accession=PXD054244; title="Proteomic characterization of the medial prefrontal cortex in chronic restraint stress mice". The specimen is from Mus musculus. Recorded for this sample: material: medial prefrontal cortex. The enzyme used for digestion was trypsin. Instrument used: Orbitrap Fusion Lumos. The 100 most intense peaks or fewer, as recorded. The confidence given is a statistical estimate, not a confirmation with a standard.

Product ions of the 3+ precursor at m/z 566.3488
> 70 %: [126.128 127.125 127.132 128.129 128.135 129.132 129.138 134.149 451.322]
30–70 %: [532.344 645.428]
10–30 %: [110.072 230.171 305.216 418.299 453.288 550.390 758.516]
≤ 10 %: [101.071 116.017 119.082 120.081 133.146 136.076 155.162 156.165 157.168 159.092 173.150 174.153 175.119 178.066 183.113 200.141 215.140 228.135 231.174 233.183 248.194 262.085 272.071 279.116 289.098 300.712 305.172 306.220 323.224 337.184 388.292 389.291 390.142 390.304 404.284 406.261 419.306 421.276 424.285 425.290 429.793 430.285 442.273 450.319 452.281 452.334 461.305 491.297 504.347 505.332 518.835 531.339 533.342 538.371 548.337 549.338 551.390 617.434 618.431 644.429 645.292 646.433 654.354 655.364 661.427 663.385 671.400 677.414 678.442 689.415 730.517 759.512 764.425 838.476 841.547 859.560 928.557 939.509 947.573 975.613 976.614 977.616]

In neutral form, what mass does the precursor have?
The value is 1696.025 Da, the product of (m/z − 1.00728) and 3.

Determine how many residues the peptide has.
Length: 9 residues.

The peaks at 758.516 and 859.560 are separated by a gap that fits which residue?
Spacing 101.044 -> threonine (T), residue mass 101.048.

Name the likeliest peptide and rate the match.
[TMTpro]-LNLLTC[Carbamidomethyl]QVK[TMTpro]
P(correct): 99%

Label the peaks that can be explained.
immonium Q = 101.071, reporter ion = 126.128, reporter ion = 127.125, reporter ion = 127.132, reporter ion = 128.129, reporter ion = 128.135, reporter ion = 129.132, reporter ion = 129.138, reporter ion = 133.146, reporter ion = 134.149, NL-CO internal = 200.141, LT internal = 215.140, NL internal = 228.135, TC[Carbamidomethyl] internal = 262.085, C[Carbamidomethyl]Q internal = 289.098, whole tag = 305.216, whole tag 13C = 306.220, a1 = 390.304, b1 = 418.299, b1 13C = 419.306, y1 = 451.322, a2 = 504.347, b2 = 532.344, b2 13C = 533.342, y2 = 550.390, y2 13C = 551.390, a3 = 617.434, a3 13C = 618.431, b3 = 645.428, b3 13C = 646.433, y3-NH3 = 661.427, y3 = 678.442, a4 = 730.517, b4 = 758.516, b4 13C = 759.512, y4 = 838.476, b5-H2O = 841.547, b5 = 859.560